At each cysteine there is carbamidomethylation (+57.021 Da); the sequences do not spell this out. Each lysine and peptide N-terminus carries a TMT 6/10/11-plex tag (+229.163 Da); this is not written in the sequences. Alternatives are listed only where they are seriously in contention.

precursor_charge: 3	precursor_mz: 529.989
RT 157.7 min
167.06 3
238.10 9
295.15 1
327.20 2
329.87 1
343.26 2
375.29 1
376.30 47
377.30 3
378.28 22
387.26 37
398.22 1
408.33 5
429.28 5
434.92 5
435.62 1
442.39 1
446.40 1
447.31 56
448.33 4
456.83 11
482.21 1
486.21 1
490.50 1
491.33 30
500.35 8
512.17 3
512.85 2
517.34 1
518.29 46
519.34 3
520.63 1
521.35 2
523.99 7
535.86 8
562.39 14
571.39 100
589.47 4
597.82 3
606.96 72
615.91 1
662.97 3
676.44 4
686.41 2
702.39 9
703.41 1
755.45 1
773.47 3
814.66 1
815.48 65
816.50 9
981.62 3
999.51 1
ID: IPFDLPSAAAK - high
Molecular formula: C69[13C]8H124N14[15N]2O19
Calculated monoisotopic mass: 1586.9438 Da
Explained intensity: 93%
Bonds covered: 7 of 10
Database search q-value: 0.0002
Measured neutral mass: 1586.945 Da
Residues the ladder does not order: I1-D4
Annotated peaks: y1 376.30, y2 447.31, y3 518.29, y4 589.47, y5 676.44, y6 773.47, y6++ 387.26, b4 702.39, b5 815.48, b5++ 408.33, b6++ 456.83, b8++ 535.86, b10++ 606.96, y2-H2O 429.28, y6-H2O++ 378.28, y7-H2O++ 434.92, b7-H2O 981.62, b7-H2O++ 491.33, b9-H2O++ 562.39, b10-H2O++ 597.82, y3-H2O or b7++ 500.35, b9++ or y4-H2O 571.39, precursor-H2O+++ 523.99, y1 iso1 377.30, y2 iso1 448.33, y3 iso1 519.34, b4 iso1 703.41, b5 iso1 816.50

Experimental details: The biological material was derived from Homo sapiens. Sample conditions: run type: fraction series; strain: Jurkat; material: cells; health: T-cell acute lymphoblastic leukemia cell line; time: 4 hours; tmt channels: vehicle (DMSO) x3, ALV1 1 µM, ALV2 1 µM; fraction: 1. Proteins were proteolysed with trypsin. Instrument used: Orbitrap Fusion Lumos. Fragmentation used: CID. MS2 resolution: low (0.5 m/z tolerance).